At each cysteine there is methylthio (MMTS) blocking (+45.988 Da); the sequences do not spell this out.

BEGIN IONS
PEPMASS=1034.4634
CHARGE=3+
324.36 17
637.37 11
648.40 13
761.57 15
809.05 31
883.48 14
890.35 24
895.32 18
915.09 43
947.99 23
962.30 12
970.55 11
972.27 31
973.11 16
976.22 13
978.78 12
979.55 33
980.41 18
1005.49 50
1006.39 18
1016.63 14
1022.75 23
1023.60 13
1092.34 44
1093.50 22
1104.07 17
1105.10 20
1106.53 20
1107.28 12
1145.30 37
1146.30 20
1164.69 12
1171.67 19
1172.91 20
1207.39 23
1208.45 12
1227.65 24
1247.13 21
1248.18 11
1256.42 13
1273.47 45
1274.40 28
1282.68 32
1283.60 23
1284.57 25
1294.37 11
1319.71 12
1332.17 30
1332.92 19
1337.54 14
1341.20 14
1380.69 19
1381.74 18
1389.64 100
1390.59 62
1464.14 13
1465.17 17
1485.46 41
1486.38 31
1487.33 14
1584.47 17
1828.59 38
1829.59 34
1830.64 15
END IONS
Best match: WHDVACHHLKPFVCEDSDELLNFVR - 99%
Modified residues: only the fixed ones; Formula: C137H201N37O38S4; Monoisotopic mass: 3100.3816 Da; Precursor mass error: -4.3 ppm; Matched intensity: 66%; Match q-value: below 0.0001; Protein: C-type lectin domain-containing protein (BEMITA_LOCUS12155, A0A9P0AMA2); Residues: 339-363; Observed mass: 3100.368 Da; Residues the ladder does not order: D3-V4, H8-L9, P11-F12, S17-D18, E19-L20, L21-N22, F23-V24
Ions assigned: 637.37 b(10)++ | 648.40 y(5) | 809.05 b(13)++ | 883.48 b(14)++ | 890.35 y(7) | 895.32 b(7) | 915.09 y(15)++ | 947.99 b(15)++ | 972.27 y(24)+++ | 978.78 y(16)++ | 1005.49 y(8) or b(16)++ | 1092.34 y(9) | 1093.50 y(9) 13C | 1104.07 y(18)++ | 1106.53 b(18)++ | 1145.30 b(9) | 1146.30 b(9) 13C | 1172.91 y(19)++ | 1207.39 y(10) | 1208.45 y(10) 13C | 1227.65 b(20)++ | 1247.13 y(20)++ | 1256.42 b(10)-NH3 | 1273.47 b(10) | 1274.40 b(10) 13C | 1282.68 y(21)++ | 1332.17 y(22)++ or b(22)-H2O++ | 1341.20 b(22)++ | 1380.69 y(23)-H2O++ | 1389.64 y(23)++ | 1464.14 b(24)++ | 1485.46 y(12) | 1486.38 y(12) 13C | 1584.47 y(13) | 1828.59 y(15) | 1829.59 y(15) 13C

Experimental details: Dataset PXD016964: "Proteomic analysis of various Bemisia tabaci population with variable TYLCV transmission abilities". The sample derives from Bemisia tabaci. Experimental condition: material: whole adult insects; medium: cotton seedlings. The peptides result from digestion with trypsin. The spectra were recorded on LTQ Orbitrap Velos. Fragment m/z values are accurate only to about 0.5.